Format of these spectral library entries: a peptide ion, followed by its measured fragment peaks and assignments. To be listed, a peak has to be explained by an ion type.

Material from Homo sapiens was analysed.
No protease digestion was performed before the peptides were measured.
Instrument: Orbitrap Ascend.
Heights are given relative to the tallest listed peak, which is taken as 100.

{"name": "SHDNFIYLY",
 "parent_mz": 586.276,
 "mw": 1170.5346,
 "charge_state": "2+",
 "mzs": [120.081, 136.076, 182.081, 225.099, 277.154, 295.166, 454.168, 573.244, 601.238, 686.326, 696.315, 697.299, 714.321, 849.390, 859.375, 860.361, 877.385, 962.477, 972.451, 990.469],
 "intensities": [10, 83, 31, 5, 7, 22, 6, 11, 45, 11, 4, 7, 82, 23, 13, 19, 100, 4, 5, 23],
 "annotation": ["imm. F", "imm. Y", "y1", "b2", "y2-H2O", "y2", "b4", "a5", "b5", "a6", "b6-H2O", "b6-NH3", "b6", "a7", "b7-H2O", "b7-NH3", "b7", "a8", "b8-H2O", "b8"]}
Estimated probability: 99%

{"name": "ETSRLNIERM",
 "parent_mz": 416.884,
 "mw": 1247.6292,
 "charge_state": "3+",
 "mzs": [289.133, 306.160, 435.202, 456.220, 457.748, 548.287, 569.305, 645.306, 662.330, 683.350, 775.414, 1001.523, 1018.555, 1119.596],
 "intensities": [6, 29, 73, 100, 8, 50, 31, 17, 20, 42, 8, 39, 58, 22],
 "annotation": ["y2-NH3", "y2", "y3", "b4-H2O", "y7-NH3^2+", "y4", "b5-H2O", "y5-NH3", "y5", "b6-H2O", "y6", "y8-NH3", "y8", "y9"]}
Estimated probability: 99%

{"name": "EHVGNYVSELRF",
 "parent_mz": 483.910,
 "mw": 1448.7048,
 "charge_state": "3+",
 "mzs": [110.071, 136.076, 239.114, 249.099, 267.109, 322.188, 338.183, 348.168, 366.178, 435.272, 519.232, 537.242, 564.317, 651.347, 672.312, 682.295, 683.279, 700.306, 750.415, 799.379],
 "intensities": [4, 9, 16, 4, 3, 3, 3, 3, 5, 15, 4, 9, 9, 100, 20, 9, 3, 52, 5, 3],
 "annotation": ["imm. H", "imm. Y", "a2", "b2-H2O", "b2", "y2", "a3", "b3-H2O", "b3", "y3", "b5-H2O", "b5", "y4", "y5", "a6", "b6-H2O", "b6-NH3", "b6", "y6", "b7"]}
Estimated probability: 99%

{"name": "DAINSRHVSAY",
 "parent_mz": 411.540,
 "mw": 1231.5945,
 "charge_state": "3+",
 "mzs": [110.071, 136.076, 159.077, 182.082, 187.071, 253.119, 517.263, 657.330, 794.387, 819.408, 933.452, 962.479, 980.488, 1046.539],
 "intensities": [23, 100, 62, 66, 14, 13, 12, 11, 31, 14, 47, 41, 37, 30],
 "annotation": ["imm. H", "imm. Y", "a2", "y1", "b2", "y2", "b10-H2O^2+", "b6", "b7", "y7", "y8", "b9-H2O", "b9", "y9"]}
Estimated probability: 99%

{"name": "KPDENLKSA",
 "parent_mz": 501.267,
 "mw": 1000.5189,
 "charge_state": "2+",
 "mzs": [159.077, 177.087, 201.124, 226.156, 305.184, 404.715, 447.739, 492.256, 567.242, 569.257, 584.272, 669.363, 680.328, 697.352, 808.425, 825.447, 873.430, 912.474, 1001.528],
 "intensities": [4, 12, 3, 3, 3, 2, 3, 3, 3, 5, 5, 2, 5, 32, 3, 19, 15, 13, 100],
 "annotation": ["y2-H2O", "y2", "y4-NH3^2+", "b2", "y3", "b7-NH3^2+", "b8-H2O^2+", "p-H2O^2+", "b5-NH3", "internal PDENL", "b5", "a6", "b6-NH3", "b6", "b7-NH3", "b7", "y8", "b8", "p"]}
Estimated probability: 99%